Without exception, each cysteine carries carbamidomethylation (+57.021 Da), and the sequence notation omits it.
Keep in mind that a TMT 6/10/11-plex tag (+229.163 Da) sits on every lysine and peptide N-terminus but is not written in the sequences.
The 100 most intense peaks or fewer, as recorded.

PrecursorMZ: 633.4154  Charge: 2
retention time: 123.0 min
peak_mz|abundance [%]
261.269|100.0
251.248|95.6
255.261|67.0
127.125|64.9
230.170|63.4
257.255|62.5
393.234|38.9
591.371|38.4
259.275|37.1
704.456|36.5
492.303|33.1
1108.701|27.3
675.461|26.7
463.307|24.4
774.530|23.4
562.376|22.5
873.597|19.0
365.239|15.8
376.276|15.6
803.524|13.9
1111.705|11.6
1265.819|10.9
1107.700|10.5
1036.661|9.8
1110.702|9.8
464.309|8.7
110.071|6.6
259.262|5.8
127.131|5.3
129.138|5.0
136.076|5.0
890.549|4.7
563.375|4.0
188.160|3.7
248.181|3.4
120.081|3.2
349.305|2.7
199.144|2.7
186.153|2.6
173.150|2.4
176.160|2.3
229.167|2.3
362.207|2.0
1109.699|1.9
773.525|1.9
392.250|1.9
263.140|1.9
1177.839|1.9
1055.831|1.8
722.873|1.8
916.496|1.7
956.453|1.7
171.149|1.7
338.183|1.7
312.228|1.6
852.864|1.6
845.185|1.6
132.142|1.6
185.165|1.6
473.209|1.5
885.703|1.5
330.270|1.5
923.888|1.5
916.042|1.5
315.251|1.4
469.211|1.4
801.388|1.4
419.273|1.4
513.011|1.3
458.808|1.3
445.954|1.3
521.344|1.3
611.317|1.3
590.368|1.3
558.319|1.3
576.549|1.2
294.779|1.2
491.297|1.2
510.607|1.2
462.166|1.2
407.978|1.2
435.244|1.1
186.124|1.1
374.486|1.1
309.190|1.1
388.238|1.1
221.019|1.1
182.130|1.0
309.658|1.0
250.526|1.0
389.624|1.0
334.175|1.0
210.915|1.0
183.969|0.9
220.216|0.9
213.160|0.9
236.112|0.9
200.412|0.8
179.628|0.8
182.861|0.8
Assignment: YVVLVSK
P(correct): 85%
Alternative assignments: YVVIVSK - 15%
PTMs: only the fixed ones; Monoisotopic mass: 1264.8161 Da; Error: +0.2 ppm; Bond coverage: 6 of 6; Order taken from the database: none
Marked peaks, assuming the first: 127.125 is tag reporter, 127.131 is tag reporter, 129.138 is tag reporter, 136.076 is imm(Y), 230.170 is tag ion, 312.228 is internal VVL, 365.239 is a1, 376.276 is y1, 393.234 is b1, 463.307 is y2, 464.309 is y2 13C, 492.303 is b2, 562.376 is y3, 563.375 is y3 13C, 591.371 is b3, 675.461 is y4, 704.456 is b4, 774.530 is y5, 803.524 is b5, 873.597 is y6, 890.549 is b6, 1265.819 is prec

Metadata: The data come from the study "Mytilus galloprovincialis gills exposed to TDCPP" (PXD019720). Species sampled: Mytilus galloprovincialis. Sample conditions: run type: fraction series; material: gills; mixed conditions: control, solvent control (acetone) and TDCPP 10 µg/L at 7 and 28 days; extract: high pH reversed-phase peptide fraction; fraction: fraction 7. Protein cleavage by trypsin. Acquisition instrument: LTQ Orbitrap Elite.